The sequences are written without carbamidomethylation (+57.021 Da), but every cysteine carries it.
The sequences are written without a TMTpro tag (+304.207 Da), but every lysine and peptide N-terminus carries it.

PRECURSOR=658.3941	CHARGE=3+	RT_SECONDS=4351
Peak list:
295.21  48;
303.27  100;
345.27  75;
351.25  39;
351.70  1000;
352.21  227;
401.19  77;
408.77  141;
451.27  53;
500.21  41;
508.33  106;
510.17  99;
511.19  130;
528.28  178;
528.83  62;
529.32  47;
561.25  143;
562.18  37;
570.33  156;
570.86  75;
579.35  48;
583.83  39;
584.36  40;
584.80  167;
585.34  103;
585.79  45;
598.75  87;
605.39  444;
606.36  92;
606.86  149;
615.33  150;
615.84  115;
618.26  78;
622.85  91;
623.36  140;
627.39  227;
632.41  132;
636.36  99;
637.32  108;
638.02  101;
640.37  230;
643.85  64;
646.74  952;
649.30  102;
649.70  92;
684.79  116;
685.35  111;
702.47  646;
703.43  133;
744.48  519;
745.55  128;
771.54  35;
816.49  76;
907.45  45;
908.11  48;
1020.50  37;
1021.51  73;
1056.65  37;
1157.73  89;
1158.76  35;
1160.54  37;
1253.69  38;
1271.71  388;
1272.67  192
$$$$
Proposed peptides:
- LLNVPGGTTNPPGK: 99%
Mods: only the fixed ones
Monoisotopic mass: 1972.1603 Da
Explained intensity: 54%
Backbone bonds with an ion: 8 of 13
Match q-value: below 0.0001
Source protein: Alkaline serine exoprotease A (KY5_5185, A0A291QFG7)
Organism: Streptomyces formicae
Neutral mass: 1972.160 Da
Residues the ladder does not order: L1-V4, P5-G7
Fragment matches: {"y3(2+)": 303.27, "y4(2+)": 351.70, "y5(2+)": 408.77, "y1": 451.27, "y2": 508.33, "y7(2+)": 510.17, "b8(2+)": 528.83, "b9-H2O(2+)": 570.33, "b9(2+)": 579.35, "y3": 605.39, "y3 M+1": 606.36, "y10(2+)": 615.33, "b3-H2O or b10-H2O(2+)": 627.39, "b10(2+)": 636.36, "b11(2+)": 684.79, "y4": 702.47, "y4 M+1": 703.43, "b4": 744.48, "b4 M+1": 745.55, "y5": 816.49, "b8": 1056.65, "b9": 1157.73, "b9 M+1": 1158.76, "b10-H2O": 1253.69, "b10": 1271.71, "b10 M+1": 1272.67}

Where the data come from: The biological source of the sample is Streptomyces formicae. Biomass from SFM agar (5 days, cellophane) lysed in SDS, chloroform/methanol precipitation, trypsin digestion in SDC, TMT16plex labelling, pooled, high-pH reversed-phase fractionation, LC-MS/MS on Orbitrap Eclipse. Sample conditions: material: whole-cell biomass; medium: SFM agar; time: 5 days growth. The protein sample was treated with trypsin for digestion. Fragment spectra were generated by CID and measured on Orbitrap Eclipse. Fragment tolerance: 0.5 m/z.